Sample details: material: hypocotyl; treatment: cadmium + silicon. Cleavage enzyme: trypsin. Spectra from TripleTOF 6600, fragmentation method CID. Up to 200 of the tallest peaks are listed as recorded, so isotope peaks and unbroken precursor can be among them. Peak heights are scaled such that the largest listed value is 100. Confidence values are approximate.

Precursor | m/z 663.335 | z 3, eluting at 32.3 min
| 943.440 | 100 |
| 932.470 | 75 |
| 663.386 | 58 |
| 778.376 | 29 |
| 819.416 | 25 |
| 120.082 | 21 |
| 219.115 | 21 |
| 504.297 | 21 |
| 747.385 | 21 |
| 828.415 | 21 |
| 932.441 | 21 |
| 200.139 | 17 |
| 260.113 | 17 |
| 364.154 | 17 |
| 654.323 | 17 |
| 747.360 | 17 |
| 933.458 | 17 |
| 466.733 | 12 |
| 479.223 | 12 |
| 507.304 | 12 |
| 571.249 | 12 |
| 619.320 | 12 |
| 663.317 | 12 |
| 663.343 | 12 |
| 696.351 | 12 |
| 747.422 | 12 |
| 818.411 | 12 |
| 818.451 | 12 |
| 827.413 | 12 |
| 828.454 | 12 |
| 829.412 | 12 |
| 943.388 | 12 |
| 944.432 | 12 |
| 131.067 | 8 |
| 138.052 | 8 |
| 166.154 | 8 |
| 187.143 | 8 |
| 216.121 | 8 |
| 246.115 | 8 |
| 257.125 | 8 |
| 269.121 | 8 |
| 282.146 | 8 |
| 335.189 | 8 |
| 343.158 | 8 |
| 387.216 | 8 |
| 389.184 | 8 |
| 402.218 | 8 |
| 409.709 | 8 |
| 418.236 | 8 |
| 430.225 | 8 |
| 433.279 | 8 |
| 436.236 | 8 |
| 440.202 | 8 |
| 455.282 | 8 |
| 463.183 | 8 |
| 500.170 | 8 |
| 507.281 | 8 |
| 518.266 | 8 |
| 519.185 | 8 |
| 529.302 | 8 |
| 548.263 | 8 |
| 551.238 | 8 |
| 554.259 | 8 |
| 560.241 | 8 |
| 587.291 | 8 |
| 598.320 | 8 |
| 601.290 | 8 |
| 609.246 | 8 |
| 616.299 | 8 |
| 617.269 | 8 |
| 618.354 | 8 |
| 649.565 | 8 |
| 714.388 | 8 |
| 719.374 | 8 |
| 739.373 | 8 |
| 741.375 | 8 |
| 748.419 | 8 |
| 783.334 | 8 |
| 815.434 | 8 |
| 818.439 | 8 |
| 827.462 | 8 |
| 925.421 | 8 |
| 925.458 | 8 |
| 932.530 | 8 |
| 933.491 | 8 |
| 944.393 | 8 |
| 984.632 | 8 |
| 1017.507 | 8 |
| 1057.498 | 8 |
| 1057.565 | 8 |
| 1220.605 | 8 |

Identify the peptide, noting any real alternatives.
1) ARLYNEANIDSSFATSTK - 0.99

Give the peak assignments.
{"335.189": "y3 +STK", "436.236": "y4 +T", "507.281": "y5 +A", "741.375": "y7 +SF", "828.415": "y8 +S", "943.440": "y9 +D", "504.297": "b4", "747.385": "b6 +NE", "818.411": "b7 +A", "409.709": "b7++", "932.470": "b8 +N", "466.733": "b8++", "827.413": "b15++", "418.236": "y4-H2O", "925.421": "y9-H2O", "120.082": "F immonium", "829.412": "y8 13C"}

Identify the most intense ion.
m/z 943.440 represents y9, namely the last 9 residues (DSSFATSTK), charge 1+.